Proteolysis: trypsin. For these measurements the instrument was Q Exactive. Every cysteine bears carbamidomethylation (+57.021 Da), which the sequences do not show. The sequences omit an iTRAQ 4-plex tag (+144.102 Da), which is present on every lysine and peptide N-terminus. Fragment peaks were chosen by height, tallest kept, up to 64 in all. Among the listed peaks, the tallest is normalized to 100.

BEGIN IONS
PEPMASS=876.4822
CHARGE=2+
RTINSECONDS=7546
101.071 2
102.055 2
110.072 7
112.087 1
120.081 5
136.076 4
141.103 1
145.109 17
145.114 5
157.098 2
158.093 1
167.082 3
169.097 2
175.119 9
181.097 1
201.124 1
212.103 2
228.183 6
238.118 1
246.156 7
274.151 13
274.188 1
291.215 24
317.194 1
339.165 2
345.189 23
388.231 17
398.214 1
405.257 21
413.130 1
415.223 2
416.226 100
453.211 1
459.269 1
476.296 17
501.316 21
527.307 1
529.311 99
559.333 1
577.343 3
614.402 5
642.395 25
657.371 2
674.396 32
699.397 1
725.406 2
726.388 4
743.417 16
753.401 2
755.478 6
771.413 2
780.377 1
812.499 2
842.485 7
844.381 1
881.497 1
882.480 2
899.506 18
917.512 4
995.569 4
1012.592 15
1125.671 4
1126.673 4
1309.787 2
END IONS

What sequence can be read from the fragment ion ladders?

Converting the precursor at m/z 876.4822 (2+) to neutral mass gives 1750.950 Da.

y series read C-terminus first; origin at water plus a proton (19.018):
y1 291.215: +272.197 = K(+144.10)
y2 405.257: +114.042 = N
y3 476.296: +71.039 = A
y4 577.343: +101.047 = T
y5 674.396: +97.053 = P
What is left from the last y ion to MH+: 1077.56 = residues not identified by this step

b fragments, read from the N-terminus, starting with one proton (1.007):
b1 274.151: +273.144 = E with the terminal +144.10
b2 345.189: +71.038 = A
b3 416.226: +71.037 = A
b4 529.311: +113.085 = L/I
b5 642.395: +113.084 = L/I
b6 755.478: +113.083 = L/I
b7 812.499: +57.021 = G

Joining the ladders at b 812.499 and y 674.396: 266.07 = residues not identified by this step

Result: EAALLLG{266.07}PTANK, incomplete where a mass is shown. Mass does not tell L from I, so L stands for either.

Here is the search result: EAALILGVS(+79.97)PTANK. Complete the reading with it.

266.07 = VS(+79.97) (calculated 266.067)
Its calculated mass is 1750.947 Da, and the precursor gives 1750.950.

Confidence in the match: confident
Peaks accounted for: y1 = 291.215 | y2 = 405.257 | y3 = 476.296 | y4 = 577.343 | y5 = 674.396 | b1 = 274.151 | b2 = 345.189 | b3 = 416.226 | b4 = 529.311 | b5 = 642.395 | b6 = 755.478 | b7 = 812.499 | y1-NH3 = 274.188 | y3-NH3 = 459.269 | y4-H2O = 559.333 | y5-NH3 = 657.371 | y6-H3PO4 = 743.417 | y7-H3PO4 = 842.485 | y8-H3PO4 = 899.506 | y9-H3PO4 = 1012.592 | y10-H3PO4 = 1125.671 | y12-H3PO4 = 1309.787 | b3-H2O = 398.214 | a1 = 246.156 | a2 = 317.194 | a3 = 388.231 | a4 = 501.316 | a5 = 614.402 | int(GV) = 157.098 | Imm-E = 102.055 | whole tag = 145.109 | y10-H3PO4 M+1 = 1126.673